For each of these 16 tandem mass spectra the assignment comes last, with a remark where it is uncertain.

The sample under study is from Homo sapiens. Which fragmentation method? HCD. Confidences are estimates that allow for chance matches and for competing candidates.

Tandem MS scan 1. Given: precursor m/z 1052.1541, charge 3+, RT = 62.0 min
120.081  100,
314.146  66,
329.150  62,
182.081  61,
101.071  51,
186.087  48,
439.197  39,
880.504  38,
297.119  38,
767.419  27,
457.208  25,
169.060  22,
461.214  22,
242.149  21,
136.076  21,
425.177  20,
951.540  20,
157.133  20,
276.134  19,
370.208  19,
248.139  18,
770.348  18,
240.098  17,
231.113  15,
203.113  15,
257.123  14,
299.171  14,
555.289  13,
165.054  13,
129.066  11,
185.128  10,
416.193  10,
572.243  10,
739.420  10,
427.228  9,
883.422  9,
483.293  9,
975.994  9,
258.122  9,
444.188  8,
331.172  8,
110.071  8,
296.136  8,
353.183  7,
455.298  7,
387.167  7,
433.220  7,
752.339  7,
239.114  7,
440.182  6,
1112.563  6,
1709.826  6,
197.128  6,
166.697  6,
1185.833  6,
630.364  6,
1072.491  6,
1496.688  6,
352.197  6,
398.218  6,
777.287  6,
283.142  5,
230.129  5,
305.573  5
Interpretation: ALGQLFHIAC[Carbamidomethyl]FTC[Carbamidomethyl]HQC[Carbamidomethyl]AQQLQGQQFY [firm]
Chemical formula: C139H204N40O39S3; Explained intensity: 73%; Measured neutral mass: 3153.440 Da
Annotated peaks: y1 182.081 | y2 329.150 | y3 457.208 | y6 770.348 | y7 883.422 | b2 185.128 | b3 242.149 | b4 370.208 | b5 483.293 | b6 630.364 | b7 767.419 | b8 880.504 | b9 951.540 | b18++ 1072.491 | y3-H2O 439.197 | y3-NH3 440.182 | b4-H2O 352.197 | b4-NH3 353.183 | a2 157.133 | a5 455.298 | a7 739.420 | int GQ 186.087 | int QF-CO 248.139 | int QQ 257.123 | int QF 276.134 | int LGQ 299.171 | int QGQ 314.146 | int LFH 398.218 | int QLQG 427.228 | int GQQF 461.214 | immonium Q 101.071 | immonium H 110.071 | immonium F 120.081 | immonium Y 136.076

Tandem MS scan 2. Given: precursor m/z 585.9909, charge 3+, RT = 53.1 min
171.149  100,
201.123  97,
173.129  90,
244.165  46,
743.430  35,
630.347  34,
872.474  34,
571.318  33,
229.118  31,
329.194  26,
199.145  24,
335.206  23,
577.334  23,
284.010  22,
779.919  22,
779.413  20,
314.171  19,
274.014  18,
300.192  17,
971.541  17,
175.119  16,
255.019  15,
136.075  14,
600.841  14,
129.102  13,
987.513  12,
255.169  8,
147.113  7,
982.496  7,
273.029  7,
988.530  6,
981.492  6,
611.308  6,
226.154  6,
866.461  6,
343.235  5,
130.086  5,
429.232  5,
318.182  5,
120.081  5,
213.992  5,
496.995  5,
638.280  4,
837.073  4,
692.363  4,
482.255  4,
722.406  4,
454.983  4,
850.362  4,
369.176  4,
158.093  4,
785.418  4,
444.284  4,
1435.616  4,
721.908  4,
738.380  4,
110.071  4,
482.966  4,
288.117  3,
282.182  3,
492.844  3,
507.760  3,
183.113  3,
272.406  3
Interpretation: [Acetyl]-DSVLKSLVEIADTVPK [good]
Chemical formula: C78H134N18O27; Explained intensity: 28%; Measured neutral mass: 1754.951 Da
Annotated peaks: y1 147.113 | y2 244.165 | y3 343.235 | y4 444.284 | y6 630.347 | y7 743.430 | y8 872.474 | y9 971.541 | y1-H2O 129.102 | y1-NH3 130.086 | y2-H2O 226.154 | y11-H2O++ 577.334 | int SVL-H2O 282.182 | int ADT 288.117 | int SVL 300.192 | int EIA 314.171 | int SLVE 429.232

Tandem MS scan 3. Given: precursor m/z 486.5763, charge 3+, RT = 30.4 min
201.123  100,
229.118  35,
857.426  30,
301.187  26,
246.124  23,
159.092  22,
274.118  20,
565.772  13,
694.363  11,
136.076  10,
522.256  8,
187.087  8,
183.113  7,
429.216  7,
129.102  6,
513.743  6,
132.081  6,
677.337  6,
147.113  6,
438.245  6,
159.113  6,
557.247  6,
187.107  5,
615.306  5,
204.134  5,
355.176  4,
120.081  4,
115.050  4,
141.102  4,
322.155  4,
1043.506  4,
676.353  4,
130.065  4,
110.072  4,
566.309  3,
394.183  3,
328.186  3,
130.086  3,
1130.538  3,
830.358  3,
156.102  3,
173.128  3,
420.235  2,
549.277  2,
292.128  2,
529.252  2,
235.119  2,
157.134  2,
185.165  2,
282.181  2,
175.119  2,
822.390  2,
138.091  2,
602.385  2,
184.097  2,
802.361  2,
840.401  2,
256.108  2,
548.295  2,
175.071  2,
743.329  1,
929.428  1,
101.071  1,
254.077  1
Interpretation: N[Deamidated]LVSWYQQHPGK [firm]
Chemical formula: C67H96N18O19; Explained intensity: 81%; Measured neutral mass: 1456.707 Da
Annotated peaks: y1 147.113 | y2 204.134 | y3 301.187 | y4 438.245 | y5 566.309 | y6 694.363 | y7 857.426 | y7++ 429.216 | y8 1043.506 | y8++ 522.256 | y9 1130.538 | y9++ 565.772 | y10++ 615.306 | b2 229.118 | b3 328.186 | y1-H2O 129.102 | y1-NH3 130.086 | y2-NH3 187.107 | y4-H2O 420.235 | y5-NH3 549.277 | y6-NH3 677.337 | y7-NH3 840.401 | y8-NH3++ 513.743 | a2 201.123 | int HP 235.119 | int SW-CO 246.124 | int SW-H2O 256.108 | int SW 274.118 | int YQ 292.128 | int QQH 394.183 | int YQQH 557.247 | immonium Q 101.071 | immonium H 110.072 | immonium Y 136.076 | immonium W 159.092

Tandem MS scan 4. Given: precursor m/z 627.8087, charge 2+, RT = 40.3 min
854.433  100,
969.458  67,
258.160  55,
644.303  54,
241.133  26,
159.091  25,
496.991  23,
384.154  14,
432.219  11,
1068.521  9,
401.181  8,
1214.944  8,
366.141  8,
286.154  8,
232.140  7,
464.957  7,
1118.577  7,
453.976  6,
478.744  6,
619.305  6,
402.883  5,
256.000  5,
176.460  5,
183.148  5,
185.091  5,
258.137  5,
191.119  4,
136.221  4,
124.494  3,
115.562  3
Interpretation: WVDPLPDAEGR [firm]
Chemical formula: C56H83N15O18; Explained intensity: 69%; Measured neutral mass: 1253.603 Da
Annotated peaks: y2 232.140 | y4 432.219 | y6 644.303 | y8 854.433 | y9 969.458 | y10 1068.521 | b2 286.154 | b3 401.181 | a2 258.160 | immonium W 159.091

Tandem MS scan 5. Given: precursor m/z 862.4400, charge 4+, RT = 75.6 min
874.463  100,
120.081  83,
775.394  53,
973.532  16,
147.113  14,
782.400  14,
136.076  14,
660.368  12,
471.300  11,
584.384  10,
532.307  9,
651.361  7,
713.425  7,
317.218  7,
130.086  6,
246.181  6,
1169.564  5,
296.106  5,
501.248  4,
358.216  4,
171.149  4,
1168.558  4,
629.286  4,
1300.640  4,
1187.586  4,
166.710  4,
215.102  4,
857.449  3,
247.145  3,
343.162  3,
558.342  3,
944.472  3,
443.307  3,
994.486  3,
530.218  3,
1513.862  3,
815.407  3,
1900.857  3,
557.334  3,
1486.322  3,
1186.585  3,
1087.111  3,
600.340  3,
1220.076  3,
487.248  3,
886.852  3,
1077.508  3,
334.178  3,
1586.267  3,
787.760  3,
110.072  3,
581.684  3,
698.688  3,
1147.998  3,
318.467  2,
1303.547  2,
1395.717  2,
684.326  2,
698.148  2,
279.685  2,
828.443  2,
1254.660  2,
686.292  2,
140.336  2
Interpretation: LITHWMPYGSLYNVLHEGTNFVVDQSQAVK [good]
Chemical formula: C158H236N40O45S; Explained intensity: 71%; Measured neutral mass: 3445.731 Da
Annotated peaks: y1 147.113 | y2 246.181 | y3 317.218 | y5 532.307 | y6 660.368 | y7 775.394 | y8 874.463 | y9 973.532 | b5 651.361 | b6 782.400 | y1-NH3 130.086 | b10-H2O 1168.558 | int VD 215.102 | int FV 247.145 | int VDQ 343.162 | immonium H 110.072 | immonium F 120.081 | immonium Y 136.076 | b10-H2O iso1 1169.564

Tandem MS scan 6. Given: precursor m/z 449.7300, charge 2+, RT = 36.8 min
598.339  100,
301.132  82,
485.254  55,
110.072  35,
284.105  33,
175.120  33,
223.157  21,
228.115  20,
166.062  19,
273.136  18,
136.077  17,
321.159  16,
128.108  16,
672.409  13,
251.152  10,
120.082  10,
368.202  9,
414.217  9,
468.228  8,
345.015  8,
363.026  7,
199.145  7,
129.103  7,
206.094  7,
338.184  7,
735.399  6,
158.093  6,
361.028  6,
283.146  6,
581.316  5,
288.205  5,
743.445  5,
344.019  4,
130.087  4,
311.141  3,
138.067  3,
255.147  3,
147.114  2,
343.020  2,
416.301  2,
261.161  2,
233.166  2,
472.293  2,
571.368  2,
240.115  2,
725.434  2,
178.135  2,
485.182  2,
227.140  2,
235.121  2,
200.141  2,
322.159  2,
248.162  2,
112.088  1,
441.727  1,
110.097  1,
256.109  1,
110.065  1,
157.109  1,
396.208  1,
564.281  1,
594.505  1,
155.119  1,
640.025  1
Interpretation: YHIFYR [good]
Chemical formula: C45H59N11O9; Explained intensity: 70%; Measured neutral mass: 897.445 Da
Annotated peaks: y1 175.120 | y2 338.184 | y3 485.254 | y4 598.339 | y5 735.399 | y5++ 368.202 | b2 301.132 | b3 414.217 | y1-H2O 157.109 | y1-NH3 158.093 | y2-NH3 321.159 | y3-NH3 468.228 | y4-NH3 581.316 | b3-H2O 396.208 | a2 273.136 | int HI-CO 223.157 | int IF-CO 233.166 | int HI 251.152 | int IF 261.161 | int FY-CO 283.146 | int FY 311.141 | immonium H 110.072 | immonium R-NH3 112.088 | immonium F 120.082 | immonium Y 136.077

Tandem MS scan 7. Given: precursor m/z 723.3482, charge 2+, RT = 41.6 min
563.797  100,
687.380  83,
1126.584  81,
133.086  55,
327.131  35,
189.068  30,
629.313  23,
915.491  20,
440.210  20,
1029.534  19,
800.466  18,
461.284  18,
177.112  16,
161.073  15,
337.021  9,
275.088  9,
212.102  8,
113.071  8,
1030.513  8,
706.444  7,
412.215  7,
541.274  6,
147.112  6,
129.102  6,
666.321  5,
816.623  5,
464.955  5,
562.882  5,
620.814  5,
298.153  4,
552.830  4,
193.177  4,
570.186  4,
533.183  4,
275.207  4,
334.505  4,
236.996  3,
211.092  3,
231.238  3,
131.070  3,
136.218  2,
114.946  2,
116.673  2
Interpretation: GMMPNDIPEWKK [firm]
Chemical formula: C64H100N16O18S2; Explained intensity: 73%; Measured neutral mass: 1444.682 Da
Annotated peaks: y1 147.112 | y2 275.207 | y3 461.284 | y5 687.380 | y6 800.466 | y7 915.491 | y8 1029.534 | y9 1126.584 | y9++ 563.797 | y10++ 629.313 | b2 189.068 | y1-H2O 129.102 | a2 161.073 | int PN 212.102 | int PND 327.131 | int PNDI 440.210 | int PEWK 541.274

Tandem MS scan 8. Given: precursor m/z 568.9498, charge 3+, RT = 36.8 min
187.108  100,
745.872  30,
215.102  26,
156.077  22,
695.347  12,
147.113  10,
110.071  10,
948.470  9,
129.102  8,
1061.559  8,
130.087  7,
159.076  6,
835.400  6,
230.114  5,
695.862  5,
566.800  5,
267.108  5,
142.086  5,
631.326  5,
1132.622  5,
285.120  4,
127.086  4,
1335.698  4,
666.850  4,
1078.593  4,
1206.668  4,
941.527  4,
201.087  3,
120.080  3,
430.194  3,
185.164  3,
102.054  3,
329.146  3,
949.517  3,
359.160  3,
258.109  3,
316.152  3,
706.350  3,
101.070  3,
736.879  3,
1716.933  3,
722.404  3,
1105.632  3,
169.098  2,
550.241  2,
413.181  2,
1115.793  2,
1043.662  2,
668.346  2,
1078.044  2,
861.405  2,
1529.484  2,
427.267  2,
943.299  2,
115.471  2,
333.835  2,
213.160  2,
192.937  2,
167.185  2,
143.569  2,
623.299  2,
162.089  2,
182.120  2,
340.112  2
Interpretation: DVTGAEALLERHQEH [firm]
Chemical formula: C71H113N23O26; Explained intensity: 71%; Measured neutral mass: 1703.828 Da
Annotated peaks: y1 156.077 | y2 285.120 | y3 413.181 | y4 550.241 | y5 706.350 | y6 835.400 | y7 948.470 | y8 1061.559 | y9++ 566.800 | y10++ 631.326 | y11++ 666.850 | y12++ 695.347 | y13++ 745.872 | b2 215.102 | b3 316.152 | y2-H2O 267.108 | y13-H2O++ 736.879 | a2 187.108 | int TG 159.076 | int AE 201.087 | int TGA 230.114 | int QE 258.109 | int GAEA 329.146 | int TGAE 359.160 | immonium Q 101.070 | immonium H 110.071

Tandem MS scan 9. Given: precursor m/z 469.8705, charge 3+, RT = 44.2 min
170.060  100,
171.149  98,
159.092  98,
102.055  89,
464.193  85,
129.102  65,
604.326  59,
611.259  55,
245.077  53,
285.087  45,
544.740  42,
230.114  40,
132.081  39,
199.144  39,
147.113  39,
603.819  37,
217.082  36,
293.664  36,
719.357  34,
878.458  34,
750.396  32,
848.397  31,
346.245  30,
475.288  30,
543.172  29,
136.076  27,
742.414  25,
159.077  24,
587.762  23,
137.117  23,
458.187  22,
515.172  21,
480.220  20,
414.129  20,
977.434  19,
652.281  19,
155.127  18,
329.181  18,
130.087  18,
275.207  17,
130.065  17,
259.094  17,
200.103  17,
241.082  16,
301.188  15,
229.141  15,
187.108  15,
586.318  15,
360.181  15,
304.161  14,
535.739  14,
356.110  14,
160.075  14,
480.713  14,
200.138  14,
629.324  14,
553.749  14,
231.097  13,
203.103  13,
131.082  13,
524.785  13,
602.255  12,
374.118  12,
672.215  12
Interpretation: WDEEEDEEAKK [firm]
Chemical formula: C59H86N14O26; Explained intensity: 46%; Measured neutral mass: 1406.590 Da
Annotated peaks: y1 147.113 | y2 275.207 | y3 346.245 | y4 475.288 | y5 604.326 | y6 719.357 | y6++ 360.181 | y7 848.397 | y8 977.434 | y9++ 553.749 | y10++ 611.259 | y1-H2O 129.102 | y1-NH3 130.087 | y4-H2O++ 229.141 | y5-H2O 586.318 | y5-H2O++ 293.664 | y8-H2O++ 480.220 | y8-NH3++ 480.713 | y9-H2O++ 544.740 | y10-H2O++ 602.255 | precursor-NH3+++ 464.193 | int EAK 329.181 | int DEE-H2O 356.110 | int DEE 374.118 | immonium E 102.055 | immonium W 159.092

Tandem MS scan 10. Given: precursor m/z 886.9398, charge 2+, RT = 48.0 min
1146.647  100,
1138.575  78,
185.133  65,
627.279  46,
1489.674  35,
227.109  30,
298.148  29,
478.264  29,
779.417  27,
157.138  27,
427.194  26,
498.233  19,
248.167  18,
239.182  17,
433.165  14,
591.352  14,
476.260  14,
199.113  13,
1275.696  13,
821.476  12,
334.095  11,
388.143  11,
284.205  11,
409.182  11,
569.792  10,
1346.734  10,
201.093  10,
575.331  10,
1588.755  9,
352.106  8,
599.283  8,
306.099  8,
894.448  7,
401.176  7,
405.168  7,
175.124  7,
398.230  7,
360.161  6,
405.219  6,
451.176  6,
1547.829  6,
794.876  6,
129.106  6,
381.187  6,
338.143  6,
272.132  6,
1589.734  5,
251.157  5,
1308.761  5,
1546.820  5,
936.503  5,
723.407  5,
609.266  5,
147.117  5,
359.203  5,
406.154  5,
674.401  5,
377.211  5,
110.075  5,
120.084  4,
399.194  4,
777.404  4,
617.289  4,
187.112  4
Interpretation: PEAEAEPLDFVVATER [tentative]
Measured neutral mass: 1771.865 Da
Annotated peaks: nothing assigned

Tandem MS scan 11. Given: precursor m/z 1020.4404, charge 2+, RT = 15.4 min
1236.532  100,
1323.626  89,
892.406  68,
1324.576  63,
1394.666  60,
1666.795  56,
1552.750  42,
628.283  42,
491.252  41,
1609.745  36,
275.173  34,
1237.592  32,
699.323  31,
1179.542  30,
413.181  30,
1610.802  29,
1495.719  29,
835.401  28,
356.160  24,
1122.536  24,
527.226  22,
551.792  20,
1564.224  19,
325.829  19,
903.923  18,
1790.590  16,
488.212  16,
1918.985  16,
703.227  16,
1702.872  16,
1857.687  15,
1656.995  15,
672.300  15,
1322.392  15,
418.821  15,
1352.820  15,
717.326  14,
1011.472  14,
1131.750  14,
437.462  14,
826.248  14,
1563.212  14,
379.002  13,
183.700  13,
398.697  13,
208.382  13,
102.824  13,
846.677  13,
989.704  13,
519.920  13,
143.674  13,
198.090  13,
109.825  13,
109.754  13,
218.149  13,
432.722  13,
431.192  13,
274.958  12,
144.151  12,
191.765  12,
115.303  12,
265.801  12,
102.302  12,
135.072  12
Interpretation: SGAGTGGGTASGGTEGGSAESEGAK [good]
Chemical formula: C77H126N26O39; Explained intensity: 34%; Measured neutral mass: 2038.866 Da
Annotated peaks: y2 218.149 | y3 275.173 | y5 491.252 | y9 835.401 | y10 892.406 | y13 1179.542 | y14 1236.532 | b6 431.192 | b7 488.212 | b10 717.326 | b3-H2O 198.090 | b5-H2O 356.160 | b6-H2O 413.181 | b8-H2O 527.226 | b9-H2O 628.283 | b10-H2O 699.323

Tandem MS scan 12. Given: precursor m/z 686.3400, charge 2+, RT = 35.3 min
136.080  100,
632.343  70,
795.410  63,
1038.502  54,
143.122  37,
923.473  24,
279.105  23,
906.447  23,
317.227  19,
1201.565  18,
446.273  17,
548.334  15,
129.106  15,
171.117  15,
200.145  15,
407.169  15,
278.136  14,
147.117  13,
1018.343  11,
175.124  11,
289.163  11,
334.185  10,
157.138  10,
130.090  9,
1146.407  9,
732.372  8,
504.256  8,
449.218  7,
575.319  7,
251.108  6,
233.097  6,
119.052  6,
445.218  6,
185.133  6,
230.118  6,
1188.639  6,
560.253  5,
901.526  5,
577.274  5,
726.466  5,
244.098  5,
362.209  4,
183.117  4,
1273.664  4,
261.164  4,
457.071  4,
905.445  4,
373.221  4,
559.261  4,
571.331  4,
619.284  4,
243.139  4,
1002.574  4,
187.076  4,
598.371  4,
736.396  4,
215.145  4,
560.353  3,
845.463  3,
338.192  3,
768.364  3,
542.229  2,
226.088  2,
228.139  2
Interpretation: [Acetyl]-KYDKYGEKGLE [good]
Chemical formula: C62H94N14O21; Explained intensity: 15%; Measured neutral mass: 1370.665 Da
Annotated peaks: y8 923.473 | y9 1038.502 | y10 1201.565 | y8-NH3 906.447

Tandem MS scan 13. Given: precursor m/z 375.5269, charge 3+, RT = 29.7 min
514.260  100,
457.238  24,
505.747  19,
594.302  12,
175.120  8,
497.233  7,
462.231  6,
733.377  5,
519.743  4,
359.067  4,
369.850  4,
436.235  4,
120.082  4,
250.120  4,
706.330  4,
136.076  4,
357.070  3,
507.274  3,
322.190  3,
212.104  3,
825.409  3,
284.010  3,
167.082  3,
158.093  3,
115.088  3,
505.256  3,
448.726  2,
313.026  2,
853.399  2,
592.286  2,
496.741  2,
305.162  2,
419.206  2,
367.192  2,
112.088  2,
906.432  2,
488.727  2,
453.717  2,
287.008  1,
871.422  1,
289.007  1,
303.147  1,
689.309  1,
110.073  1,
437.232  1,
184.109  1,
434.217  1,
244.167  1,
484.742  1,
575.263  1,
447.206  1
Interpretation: PNYRSANFR [firm]
Chemical formula: C49H73N17O14; Explained intensity: 75%; Measured neutral mass: 1123.559 Da
Annotated peaks: y1 175.120 | y2 322.190 | y3 436.235 | y4 507.274 | y5 594.302 | y7++ 457.238 | y8++ 514.260 | b2 212.104 | y1-NH3 158.093 | y2-NH3 305.162 | y3-NH3 419.206 | y6-NH3 733.377 | y6-NH3++ 367.192 | y7-NH3++ 448.726 | y8-H2O++ 505.256 | y8-NH3++ 505.747 | a2 184.109 | precursor-NH3+++ 369.850 | int NYR 434.217 | immonium R-NH3 112.088 | immonium F 120.082 | immonium Y 136.076

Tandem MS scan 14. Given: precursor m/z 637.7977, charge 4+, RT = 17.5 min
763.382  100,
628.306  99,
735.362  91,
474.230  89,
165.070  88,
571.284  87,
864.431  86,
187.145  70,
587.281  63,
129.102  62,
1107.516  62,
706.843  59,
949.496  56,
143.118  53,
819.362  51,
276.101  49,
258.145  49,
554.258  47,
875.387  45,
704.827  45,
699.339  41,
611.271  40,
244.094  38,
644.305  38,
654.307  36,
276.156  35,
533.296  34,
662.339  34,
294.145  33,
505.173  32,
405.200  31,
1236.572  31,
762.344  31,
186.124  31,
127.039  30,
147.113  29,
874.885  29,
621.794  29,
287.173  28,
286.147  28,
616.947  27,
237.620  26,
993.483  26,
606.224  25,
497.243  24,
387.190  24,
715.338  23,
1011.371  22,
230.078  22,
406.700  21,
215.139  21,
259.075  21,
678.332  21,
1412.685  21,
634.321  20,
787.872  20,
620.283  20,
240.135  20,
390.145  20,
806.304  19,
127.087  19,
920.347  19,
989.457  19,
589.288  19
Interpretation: [Acetyl]-LPSRRMQNDTAENETTEKEEK [good]
Chemical formula: C102H170N32O42S; Explained intensity: 38%; Measured neutral mass: 2547.162 Da
Annotated peaks: y1 147.113 | y2 276.156 | y3 405.200 | y4 533.296 | y5 662.339 | y6 763.382 | y7 864.431 | y8 993.483 | y8++ 497.243 | y9 1107.516 | y9++ 554.258 | y10 1236.572 | y11++ 654.307 | y12++ 704.827 | y13++ 762.344 | y14++ 819.362 | b18+++ 715.338 | y1-H2O 129.102 | y2-H2O 258.145 | y3-H2O 387.190 | y15-NH3++ 874.885 | b4-NH3++ 240.135 | y15-NH3++ iso1 875.387

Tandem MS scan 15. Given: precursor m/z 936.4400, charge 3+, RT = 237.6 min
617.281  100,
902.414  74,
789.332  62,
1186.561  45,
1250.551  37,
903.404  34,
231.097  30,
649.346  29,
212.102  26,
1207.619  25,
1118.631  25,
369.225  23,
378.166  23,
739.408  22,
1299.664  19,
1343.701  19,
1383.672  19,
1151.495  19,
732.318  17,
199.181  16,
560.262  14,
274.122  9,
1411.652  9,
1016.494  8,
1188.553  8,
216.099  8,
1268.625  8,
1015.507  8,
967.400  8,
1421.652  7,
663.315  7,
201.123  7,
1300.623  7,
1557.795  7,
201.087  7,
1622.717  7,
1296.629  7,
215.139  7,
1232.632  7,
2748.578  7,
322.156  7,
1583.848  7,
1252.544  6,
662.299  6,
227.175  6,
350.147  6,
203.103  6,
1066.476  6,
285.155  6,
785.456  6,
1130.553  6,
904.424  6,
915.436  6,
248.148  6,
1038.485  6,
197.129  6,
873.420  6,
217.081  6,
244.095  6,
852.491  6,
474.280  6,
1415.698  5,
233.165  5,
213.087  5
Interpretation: SPHQNVC[Carbamidomethyl]EQAVWALGNIIGDGPQC[Carbamidomethyl]R as its M+1 isotope [good]
Chemical formula: C118H184N38O38S2; Explained intensity: 46%; Measured neutral mass: 2806.298 Da (M+1 peak)
Annotated peaks: y4 560.262 | y5 617.281 | y6 732.318 | y7 789.332 | y8 902.414 | y9 1015.507 | y11 1186.561 | y12 1299.664 | b3 322.156 | b6 663.315 | b10 1151.495 | b11 1250.551 | b5-NH3++ 274.122 | int II-CO 199.181 | int II 227.175 | int LGN 285.155

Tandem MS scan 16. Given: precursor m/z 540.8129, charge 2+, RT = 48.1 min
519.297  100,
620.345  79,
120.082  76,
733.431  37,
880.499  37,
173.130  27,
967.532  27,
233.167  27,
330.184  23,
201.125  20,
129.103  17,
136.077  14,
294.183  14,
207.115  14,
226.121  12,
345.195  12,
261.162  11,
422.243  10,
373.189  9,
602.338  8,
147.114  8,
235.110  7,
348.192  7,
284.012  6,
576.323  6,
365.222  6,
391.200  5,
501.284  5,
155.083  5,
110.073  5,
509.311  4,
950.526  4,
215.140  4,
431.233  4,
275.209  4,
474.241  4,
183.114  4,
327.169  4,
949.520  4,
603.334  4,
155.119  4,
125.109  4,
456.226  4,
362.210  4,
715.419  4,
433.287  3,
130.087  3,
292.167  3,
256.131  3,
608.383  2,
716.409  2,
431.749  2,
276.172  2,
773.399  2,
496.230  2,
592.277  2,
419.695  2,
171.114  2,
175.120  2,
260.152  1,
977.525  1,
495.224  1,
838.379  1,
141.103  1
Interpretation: LSFITPGAFK [firm]
Chemical formula: C53H81N11O13; Explained intensity: 85%; Measured neutral mass: 1079.611 Da
Annotated peaks: y1 147.114 | y2 294.183 | y3 365.222 | y4 422.243 | y5 519.297 | y5++ 260.152 | y6 620.345 | y7 733.431 | y8 880.499 | y9 967.532 | b2 201.125 | b3 348.192 | b7 716.409 | y1-H2O 129.103 | y1-NH3 130.087 | y2-H2O 276.172 | y6-H2O 602.338 | y7-H2O 715.419 | y8-H2O++ 431.749 | y9-H2O 949.520 | b2-H2O 183.114 | b3-H2O 330.184 | a2 173.130 | int PG 155.083 | int SF-CO 207.115 | int IT 215.140 | int PGA 226.121 | int FI-CO 233.167 | int SF 235.110 | int TPG 256.131 | int FI 261.162 | int TPGA 327.169 | int FIT 362.210 | int PGAF 373.189 | immonium F 120.082 | y9-H2O iso1 950.526